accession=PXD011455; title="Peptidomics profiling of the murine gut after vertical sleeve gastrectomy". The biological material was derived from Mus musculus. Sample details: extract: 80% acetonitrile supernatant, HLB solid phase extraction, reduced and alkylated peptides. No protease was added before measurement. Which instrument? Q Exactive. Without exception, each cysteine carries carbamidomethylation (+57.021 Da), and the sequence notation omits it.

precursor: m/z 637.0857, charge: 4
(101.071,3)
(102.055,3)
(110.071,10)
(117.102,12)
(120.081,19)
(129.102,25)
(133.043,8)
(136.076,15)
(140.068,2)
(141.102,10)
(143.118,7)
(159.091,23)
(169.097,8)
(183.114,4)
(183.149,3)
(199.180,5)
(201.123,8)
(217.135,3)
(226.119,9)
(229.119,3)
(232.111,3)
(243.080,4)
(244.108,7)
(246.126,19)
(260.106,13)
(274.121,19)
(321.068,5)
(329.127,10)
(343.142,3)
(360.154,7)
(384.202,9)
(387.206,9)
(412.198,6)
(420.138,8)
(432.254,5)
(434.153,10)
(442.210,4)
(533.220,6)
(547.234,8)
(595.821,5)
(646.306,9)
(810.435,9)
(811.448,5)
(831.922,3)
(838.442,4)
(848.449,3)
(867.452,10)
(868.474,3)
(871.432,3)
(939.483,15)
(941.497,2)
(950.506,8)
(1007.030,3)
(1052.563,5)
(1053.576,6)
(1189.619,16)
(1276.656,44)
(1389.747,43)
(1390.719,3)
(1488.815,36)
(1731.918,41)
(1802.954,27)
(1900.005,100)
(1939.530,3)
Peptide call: VCCLLPAGWVLSHLESYKKRE (0.99)
Mods: only the fixed ones
Calculated mass: 2544.2981 Da
Protein's organism: Mus musculus
Neutral mass: 2544.314 Da
Residues the ladder does not order: V1-C2, S16-K18, K19-E21
Annotated peaks: y(16) (1900.005), y(10) (1276.656), y(11) (1389.747), y(14) (1731.918), y(12) (1488.815), y(15) (1802.954), immonium W (159.091), CL-CO internal (246.126), CL internal (274.121), y(9) (1189.619), immonium Y (136.076), y(7) (939.483), b(2) (260.106), CCL internal (434.153), PA-CO internal (141.102), immonium H (110.071), PAG internal (226.119), b(5) (646.306), CLL internal (387.206), y(6) (810.435), PA internal (169.097), b(3) (420.138), CCLL internal (547.234), y(16)^2+ (950.506), LS internal (201.123), immonium C(cam) (133.043), GW internal (244.108), PAGW internal (412.198), b(4) (533.220), CC internal (321.068), y(8) (1052.563), y(3) (432.254), LS-H2O internal (183.114), a(2) (232.111), immonium E (102.055), y(17)^2+ (1007.030), b(8) (871.432), y(16)-H2O^2+ (941.497)